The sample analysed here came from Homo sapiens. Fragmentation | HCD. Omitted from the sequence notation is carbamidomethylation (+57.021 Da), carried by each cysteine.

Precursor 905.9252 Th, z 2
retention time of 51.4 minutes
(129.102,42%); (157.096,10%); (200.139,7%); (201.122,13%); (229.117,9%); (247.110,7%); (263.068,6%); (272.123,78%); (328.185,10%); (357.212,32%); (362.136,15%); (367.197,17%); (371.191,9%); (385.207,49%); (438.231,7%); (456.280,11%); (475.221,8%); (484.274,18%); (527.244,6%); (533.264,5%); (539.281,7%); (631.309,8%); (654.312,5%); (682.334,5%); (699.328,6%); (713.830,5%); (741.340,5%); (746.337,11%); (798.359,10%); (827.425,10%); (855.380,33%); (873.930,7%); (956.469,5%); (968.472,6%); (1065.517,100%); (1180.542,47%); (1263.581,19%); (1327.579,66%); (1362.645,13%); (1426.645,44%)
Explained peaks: 367.20 y3 +KGY | 438.23 y4 +A | 539.28 y5 +T | 654.31 y6 +D | 741.34 y7 +S | 798.36 y8 +G | 855.38 y9 +G | 968.47 y10 +L | 1065.52 y11 +P | 533.26 y11^2 | 1180.54 y12 +D | 1327.58 y13 +M(ox) | 1426.65 y14 +V | 713.83 y14^2 | 157.10 b2 +GV | 272.12 b3 +D | 385.21 b4 +I | 484.27 b5 +V | 631.31 b6 +M(ox) | 746.34 b7 +D | 956.47 b9 +PL | 1263.58 y13-CH4SO | 1362.65 y14-CH4SO | 682.33 b7-CH4SO | 129.10 a2 | 357.21 a4 | 456.28 a5 | 873.93 prec-CH4SO^2 | 200.14 int AK | 201.12 int DI-CO | 229.12 int DI | 247.11 int VM(ox) | 263.07 int M(ox)D | 328.19 int VDI | 362.14 int VM(ox)D | 475.22 int DIVM(ox) | 527.24 int PLGGSD
Candidates:
1) GVDIVM(ox)DPLGGSDTAKGY: very high
PTMs: oxidation on M6 | Molecular formula: C77H123N19O29S | Monoisotopic mass: 1809.8455 Da | Error: -5.3 ppm | Bonds covered: 14 of 17 | Protein: Synaptic vesicle membrane protein VAT-1 homolog (VAT1, Q99536)